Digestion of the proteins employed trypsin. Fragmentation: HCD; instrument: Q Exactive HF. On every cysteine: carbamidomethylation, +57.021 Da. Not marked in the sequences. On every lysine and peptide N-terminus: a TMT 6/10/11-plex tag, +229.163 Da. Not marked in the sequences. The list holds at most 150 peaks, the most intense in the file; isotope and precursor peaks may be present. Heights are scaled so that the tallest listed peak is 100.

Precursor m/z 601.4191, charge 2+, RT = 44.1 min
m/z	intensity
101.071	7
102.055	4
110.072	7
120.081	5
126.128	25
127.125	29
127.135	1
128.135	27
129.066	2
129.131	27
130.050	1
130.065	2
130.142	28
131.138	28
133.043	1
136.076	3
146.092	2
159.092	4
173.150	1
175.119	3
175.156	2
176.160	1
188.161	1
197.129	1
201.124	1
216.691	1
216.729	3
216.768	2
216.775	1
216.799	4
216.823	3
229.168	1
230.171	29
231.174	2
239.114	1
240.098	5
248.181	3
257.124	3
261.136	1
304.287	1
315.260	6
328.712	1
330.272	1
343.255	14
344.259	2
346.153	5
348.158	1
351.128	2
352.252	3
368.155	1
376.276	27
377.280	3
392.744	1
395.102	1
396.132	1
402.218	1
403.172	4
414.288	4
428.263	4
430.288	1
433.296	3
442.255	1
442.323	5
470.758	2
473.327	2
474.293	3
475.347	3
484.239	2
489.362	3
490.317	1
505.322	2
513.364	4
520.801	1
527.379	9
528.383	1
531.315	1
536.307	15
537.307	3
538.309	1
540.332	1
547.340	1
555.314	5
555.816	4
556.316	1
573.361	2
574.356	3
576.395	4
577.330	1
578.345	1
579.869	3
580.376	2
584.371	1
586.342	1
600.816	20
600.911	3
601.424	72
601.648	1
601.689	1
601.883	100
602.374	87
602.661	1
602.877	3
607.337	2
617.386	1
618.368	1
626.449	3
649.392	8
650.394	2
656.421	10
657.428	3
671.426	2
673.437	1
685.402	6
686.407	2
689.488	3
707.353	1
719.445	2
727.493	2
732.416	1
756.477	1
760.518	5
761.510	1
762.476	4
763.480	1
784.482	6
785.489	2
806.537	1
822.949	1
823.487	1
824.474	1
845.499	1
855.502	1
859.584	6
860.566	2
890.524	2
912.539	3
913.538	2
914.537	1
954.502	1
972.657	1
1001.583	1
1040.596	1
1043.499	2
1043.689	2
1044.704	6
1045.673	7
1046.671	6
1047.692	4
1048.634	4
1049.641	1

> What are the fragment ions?
376.28: y1+ +K, 475.35: y2+ +V, 576.40: y3+ +T, 689.49: y4+ +L, 760.52: y5+ +A, 859.58: y6+ +V, 430.29: y6++, 343.26: b1+ +I, 442.32: b2+ +V, 513.36: b3+ +A, 626.45: b4+ +L, 727.49: b5+ +T, 315.26: a1+, 601.42: p++, 230.17: cleaved tag, 126.13: reporter ion, 127.13: reporter ion, 127.14: reporter ion, 128.14: reporter ion, 129.13: reporter ion, 130.14: reporter ion, 131.14: reporter ion, 231.17: cleaved tag M+1, 344.26: b1+ M+1, 377.28: y1+ M+1

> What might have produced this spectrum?
IVALTVK
Reliability: 0.99

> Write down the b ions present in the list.
b1, b2, b3, b4 and b5.

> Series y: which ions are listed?
y1, y2, y3, y4, y5 and y6.

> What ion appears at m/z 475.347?
What appears at m/z 475.347 is y2+, namely the last 2 residues (VK), charge 1+.